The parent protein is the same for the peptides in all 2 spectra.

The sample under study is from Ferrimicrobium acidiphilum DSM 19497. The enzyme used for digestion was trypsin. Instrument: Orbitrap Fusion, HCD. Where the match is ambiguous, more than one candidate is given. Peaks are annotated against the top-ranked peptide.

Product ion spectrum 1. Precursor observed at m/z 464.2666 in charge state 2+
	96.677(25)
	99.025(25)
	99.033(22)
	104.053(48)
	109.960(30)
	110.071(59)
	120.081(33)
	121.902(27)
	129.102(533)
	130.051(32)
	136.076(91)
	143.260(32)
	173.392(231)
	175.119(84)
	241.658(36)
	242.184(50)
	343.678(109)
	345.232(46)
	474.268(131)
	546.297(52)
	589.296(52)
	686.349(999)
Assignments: 175.119 y_1 +R, 474.268 y_4 +AVE, 589.296 y_5 +D, 686.349 y_6 +P, 343.678 y_6++, 242.184 b_2 +LK
Proposed peptide: LKPDAVER (0.98)

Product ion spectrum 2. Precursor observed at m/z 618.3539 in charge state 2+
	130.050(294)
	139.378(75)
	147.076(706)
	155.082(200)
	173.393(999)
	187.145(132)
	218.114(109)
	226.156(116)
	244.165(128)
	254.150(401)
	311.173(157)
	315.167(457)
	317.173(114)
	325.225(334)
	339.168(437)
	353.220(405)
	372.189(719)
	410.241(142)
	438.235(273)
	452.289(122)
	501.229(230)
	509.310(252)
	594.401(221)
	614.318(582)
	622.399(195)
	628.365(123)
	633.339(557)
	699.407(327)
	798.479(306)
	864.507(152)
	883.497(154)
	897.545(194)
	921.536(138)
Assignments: 147.076 y_1 +Q, 218.114 y_2 +A, 315.167 y_3 +P, 372.189 y_4 +G, 501.229 y_5 +E, 614.318 y_6 +I, 883.497 y_9 +VGI, 155.082 b_2 +GP, 254.150 b_3 +V, 353.220 b_4 +V, 452.289 b_5 +V, 509.310 b_6 +G, 622.399 b_7 +I, 921.536 b_10 +IEG, 130.050 y_1-NH3, 226.156 a_3, 325.225 a_4, 594.401 a_7
Proposed peptide: GPVVVGIIEGPAQ (0.99)

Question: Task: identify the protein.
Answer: Nucleoside diphosphate kinase (ndk, A0A0D8FYY3).

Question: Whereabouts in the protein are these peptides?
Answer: LKPDAVER (8-15), GPVVVGIIEGPAQ (68-80).

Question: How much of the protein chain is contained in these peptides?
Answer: 21 of 138 residues, which is 15%.